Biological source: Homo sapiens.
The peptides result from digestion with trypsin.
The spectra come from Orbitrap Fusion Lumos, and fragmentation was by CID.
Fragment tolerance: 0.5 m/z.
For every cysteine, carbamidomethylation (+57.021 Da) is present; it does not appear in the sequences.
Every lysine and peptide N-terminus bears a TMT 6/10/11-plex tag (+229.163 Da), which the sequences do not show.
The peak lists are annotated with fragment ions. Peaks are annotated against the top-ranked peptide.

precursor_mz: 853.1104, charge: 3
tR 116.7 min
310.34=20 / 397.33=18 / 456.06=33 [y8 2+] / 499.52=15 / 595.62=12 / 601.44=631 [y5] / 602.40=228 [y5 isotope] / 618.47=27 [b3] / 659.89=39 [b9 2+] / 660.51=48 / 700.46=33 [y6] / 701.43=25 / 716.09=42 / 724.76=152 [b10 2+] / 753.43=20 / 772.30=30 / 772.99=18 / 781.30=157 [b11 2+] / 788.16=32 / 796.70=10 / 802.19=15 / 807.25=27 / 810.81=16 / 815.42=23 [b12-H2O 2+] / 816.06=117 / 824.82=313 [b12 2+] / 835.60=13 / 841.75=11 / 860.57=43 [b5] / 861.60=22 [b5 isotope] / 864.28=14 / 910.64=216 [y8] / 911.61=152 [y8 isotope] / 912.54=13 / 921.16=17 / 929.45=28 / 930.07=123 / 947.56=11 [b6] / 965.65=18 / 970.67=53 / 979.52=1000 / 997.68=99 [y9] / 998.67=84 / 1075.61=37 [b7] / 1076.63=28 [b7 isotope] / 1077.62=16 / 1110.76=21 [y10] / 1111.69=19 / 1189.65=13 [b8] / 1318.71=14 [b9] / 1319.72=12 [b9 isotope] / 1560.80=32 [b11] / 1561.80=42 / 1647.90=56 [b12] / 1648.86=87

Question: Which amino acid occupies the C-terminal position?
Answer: It is arginine (R).

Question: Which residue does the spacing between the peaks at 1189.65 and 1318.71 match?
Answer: Delta = 129.06; match: glutamate (E) (residue mass 129.04).

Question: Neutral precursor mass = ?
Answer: Using (m/z − 1.00728) × 3, the mass is 2556.309 Da.

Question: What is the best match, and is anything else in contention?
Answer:
#1 QLM(ox)NQSQNEELSPLVPVETR (prob. 99%)

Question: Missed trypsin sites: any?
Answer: Missed cleavages: none.

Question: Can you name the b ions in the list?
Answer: b3, b5, b6, b7, b8, b9, b10, b11 and b12.

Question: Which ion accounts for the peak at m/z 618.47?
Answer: For m/z 618.47, the assignment is b3: the first 3 residues (QLM), charge 1+.